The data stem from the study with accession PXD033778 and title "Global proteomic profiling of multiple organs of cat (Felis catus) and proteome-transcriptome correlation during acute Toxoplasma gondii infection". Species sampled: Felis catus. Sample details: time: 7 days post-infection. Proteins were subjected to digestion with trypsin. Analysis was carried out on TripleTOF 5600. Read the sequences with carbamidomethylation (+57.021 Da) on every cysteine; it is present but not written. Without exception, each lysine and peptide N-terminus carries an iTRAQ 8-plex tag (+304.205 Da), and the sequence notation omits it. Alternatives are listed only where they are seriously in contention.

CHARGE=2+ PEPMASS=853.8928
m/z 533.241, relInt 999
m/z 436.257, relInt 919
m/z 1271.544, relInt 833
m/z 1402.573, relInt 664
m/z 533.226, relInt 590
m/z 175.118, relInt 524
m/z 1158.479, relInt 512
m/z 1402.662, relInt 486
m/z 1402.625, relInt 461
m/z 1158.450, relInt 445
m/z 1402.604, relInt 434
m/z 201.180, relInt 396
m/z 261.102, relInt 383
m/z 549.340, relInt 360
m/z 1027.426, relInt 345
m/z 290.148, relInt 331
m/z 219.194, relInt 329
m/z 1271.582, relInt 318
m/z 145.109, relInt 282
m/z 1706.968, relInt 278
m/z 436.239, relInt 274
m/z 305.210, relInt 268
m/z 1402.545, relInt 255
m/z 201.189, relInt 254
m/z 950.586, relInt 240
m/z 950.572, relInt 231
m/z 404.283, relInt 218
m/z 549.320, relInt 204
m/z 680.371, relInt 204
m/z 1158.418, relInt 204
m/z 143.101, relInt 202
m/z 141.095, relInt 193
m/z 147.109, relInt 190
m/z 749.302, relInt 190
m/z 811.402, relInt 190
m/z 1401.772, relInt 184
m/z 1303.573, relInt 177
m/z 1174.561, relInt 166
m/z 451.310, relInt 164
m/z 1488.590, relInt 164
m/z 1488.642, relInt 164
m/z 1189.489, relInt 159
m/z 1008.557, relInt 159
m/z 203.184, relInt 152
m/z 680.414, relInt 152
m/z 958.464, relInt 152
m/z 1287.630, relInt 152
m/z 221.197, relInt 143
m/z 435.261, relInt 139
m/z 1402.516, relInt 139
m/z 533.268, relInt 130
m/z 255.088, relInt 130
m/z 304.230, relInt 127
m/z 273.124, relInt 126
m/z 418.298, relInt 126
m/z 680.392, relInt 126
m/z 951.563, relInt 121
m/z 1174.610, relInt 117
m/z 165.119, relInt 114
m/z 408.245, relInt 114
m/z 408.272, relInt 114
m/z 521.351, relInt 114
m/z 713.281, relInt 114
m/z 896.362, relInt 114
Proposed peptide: MIMMFTDGGEDR [almost certain, 99%]
Calculated mass: 1705.7781 Da
Precursor error: -4.1 ppm
Explained intensity: 33%
Cleavages seen: 8 of 11
Taxon: Felis catus
Residues the ladder does not order: T6-D7, G8-E10
Peaks accounted for:
* 175.118 = y1+
* 273.124 = y2-NH3+
* 290.148 = y2+
* 305.210 = intact tag
* 436.257 = b1+
* 521.351 = a2+
* 533.226 = y5+
* 549.340 = b2+
* 680.371 = b3+
* 749.302 = y7+
* 811.402 = b4+
* 896.362 = y8+
* 1027.426 = y9+
* 1158.450 = y10+
* 1174.561 = b7+
* 1271.544 = y11+